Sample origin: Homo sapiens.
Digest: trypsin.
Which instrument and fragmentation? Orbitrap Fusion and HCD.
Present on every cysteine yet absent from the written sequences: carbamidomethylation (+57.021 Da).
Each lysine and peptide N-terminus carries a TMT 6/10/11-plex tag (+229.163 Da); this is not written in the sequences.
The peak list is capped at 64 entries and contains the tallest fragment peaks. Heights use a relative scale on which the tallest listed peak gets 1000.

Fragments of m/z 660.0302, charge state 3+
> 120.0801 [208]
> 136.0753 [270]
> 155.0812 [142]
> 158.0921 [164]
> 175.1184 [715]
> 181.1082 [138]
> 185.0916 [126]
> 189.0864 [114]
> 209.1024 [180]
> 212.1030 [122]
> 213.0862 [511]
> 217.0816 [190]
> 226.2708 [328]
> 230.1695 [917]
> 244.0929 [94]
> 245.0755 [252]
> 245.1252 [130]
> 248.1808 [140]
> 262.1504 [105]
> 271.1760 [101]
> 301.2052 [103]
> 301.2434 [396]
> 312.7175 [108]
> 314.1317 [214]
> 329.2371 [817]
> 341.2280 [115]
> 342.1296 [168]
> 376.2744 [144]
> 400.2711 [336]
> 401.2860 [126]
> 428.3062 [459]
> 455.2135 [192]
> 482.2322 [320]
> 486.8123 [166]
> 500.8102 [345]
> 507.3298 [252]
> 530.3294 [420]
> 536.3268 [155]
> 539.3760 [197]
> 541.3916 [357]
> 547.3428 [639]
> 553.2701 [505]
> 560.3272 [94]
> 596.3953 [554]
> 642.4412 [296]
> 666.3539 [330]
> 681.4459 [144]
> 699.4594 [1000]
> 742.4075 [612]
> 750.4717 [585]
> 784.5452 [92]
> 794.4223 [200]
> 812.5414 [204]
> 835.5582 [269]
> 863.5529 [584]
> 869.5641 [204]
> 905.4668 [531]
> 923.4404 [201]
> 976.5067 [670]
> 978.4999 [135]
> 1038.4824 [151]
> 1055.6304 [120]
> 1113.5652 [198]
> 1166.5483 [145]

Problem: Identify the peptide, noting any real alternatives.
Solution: VVLTGIGADEQLAGYSR, almost certain, 99%

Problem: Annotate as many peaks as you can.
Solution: 136.0753 -> immonium Y, 158.0921 -> y1-NH3, 175.1184 -> y1, 230.1695 -> whole tag, 244.0929 -> int(GAD), 245.1252 -> y2-NH3, 262.1504 -> y2, 301.2434 -> a1, 329.2371 -> b1, 428.3062 -> b2, 482.2322 -> y4, 541.3916 -> b3, 553.2701 -> y5, 642.4412 -> b4, 666.3539 -> y6, 681.4459 -> b5-H2O, 699.4594 -> b5, 784.5452 -> a6, 794.4223 -> y7, 812.5414 -> b6, 869.5641 -> b7, 1038.4824 -> y9, 1055.6304 -> b9, 1166.5483 -> y11

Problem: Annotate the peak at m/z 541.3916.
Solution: The signal at m/z 541.3916 corresponds to b3, namely the first 3 residues (VVL), charge 1+.